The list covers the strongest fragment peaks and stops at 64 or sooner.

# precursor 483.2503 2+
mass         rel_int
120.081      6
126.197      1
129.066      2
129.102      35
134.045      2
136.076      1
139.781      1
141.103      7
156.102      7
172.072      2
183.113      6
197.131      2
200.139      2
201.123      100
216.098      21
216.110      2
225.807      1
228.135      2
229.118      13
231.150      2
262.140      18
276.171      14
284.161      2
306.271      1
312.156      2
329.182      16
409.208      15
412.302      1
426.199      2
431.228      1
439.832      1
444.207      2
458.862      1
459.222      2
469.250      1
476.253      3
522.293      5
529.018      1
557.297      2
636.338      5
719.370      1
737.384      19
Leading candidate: DITNIFKD
Confidence in the match: firm, 99%
Other possibilities: n/a
PTMs: none; Chemical formula: C43H68N10O15; Calculated monoisotopic mass: 964.4866 Da; Matched intensity: 75%; Backbone bonds with an ion: 6 of 7; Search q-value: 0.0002; Protein: Small ribosomal subunit protein mS23 (LOC113491881, A0A7E5V9B4); Residues: 150-157; Taxon: Trichoplusia ni; Order taken from the database: D1-I2
Fragment assignments:
201.12,a2
216.10,internal TN
737.38,y6
262.14,y2
329.18,internal ITN
409.21,y3
276.17,internal FK
229.12,b2
120.08,imm(F)
522.29,y4
636.34,y5
476.25,internal TNIF
228.14,internal NI
200.14,internal NI-28
134.05,y1
312.16,b3-18
426.20,b4-18
557.30,b5
444.21,b4
719.37,y6-18

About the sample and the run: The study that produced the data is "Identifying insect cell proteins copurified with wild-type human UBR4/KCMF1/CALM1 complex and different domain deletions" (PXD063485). Organism of origin: Trichoplusia ni. Sample details: strain: High Five cells; material: purified recombinant human UBR4/KCMF1/CALM1 complex with copurified insect proteins; extract: HisTrap affinity and size-exclusion purification. Digested with Asp-N. Precursors were fragmented using HCD; instrument: Orbitrap Exploris 480.